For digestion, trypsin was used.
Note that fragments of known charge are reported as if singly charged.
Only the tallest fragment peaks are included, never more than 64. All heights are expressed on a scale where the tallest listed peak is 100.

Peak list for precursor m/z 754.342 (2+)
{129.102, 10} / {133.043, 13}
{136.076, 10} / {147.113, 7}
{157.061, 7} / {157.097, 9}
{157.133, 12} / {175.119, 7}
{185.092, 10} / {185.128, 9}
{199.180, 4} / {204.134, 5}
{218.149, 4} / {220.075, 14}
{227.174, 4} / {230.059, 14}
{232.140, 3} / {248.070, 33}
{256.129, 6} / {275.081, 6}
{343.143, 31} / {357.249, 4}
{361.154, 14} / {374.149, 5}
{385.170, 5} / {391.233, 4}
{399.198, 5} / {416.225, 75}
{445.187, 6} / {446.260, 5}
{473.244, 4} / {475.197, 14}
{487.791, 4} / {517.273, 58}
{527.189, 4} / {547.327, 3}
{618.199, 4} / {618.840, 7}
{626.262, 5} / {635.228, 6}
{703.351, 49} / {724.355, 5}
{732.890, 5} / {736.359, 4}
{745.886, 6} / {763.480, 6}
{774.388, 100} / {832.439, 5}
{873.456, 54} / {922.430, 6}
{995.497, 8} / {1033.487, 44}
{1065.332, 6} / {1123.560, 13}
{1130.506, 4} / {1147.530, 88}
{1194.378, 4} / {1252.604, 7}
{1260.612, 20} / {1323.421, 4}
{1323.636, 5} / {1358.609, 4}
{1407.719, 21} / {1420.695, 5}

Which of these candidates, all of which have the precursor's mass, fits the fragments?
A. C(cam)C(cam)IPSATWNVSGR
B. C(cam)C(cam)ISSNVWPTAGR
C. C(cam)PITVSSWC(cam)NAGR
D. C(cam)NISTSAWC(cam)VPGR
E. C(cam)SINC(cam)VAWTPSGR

C(cam)SINC(cam)VAWTPSGR (E). b and y ion matches: 2 for A, 2 for B, 2 for C, 5 for D and 14 for E.

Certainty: 0.99
Interpreted peaks: 133.04 = a1, 157.10 = PS-CO internal, 175.12 = y1, 185.09 = PS internal, 220.08 = a2, 230.06 = b2-H2O, 232.14 = y2, 248.07 = b2, 275.08 = NC(cam) internal, 343.14 = b3-H2O, 361.15 = b3, 374.15 = NC(cam)V internal, 399.20 = y4-NH3, 416.23 = y4, 445.19 = NC(cam)VA internal, 475.20 = b4, 517.27 = y5, 618.20 = b5-NH3, 635.23 = b5, 703.35 = y6, 774.39 = y7, 873.46 = y8, 1033.49 = y9, 1130.51 = y10-NH3, 1147.53 = y10, 1260.61 = y11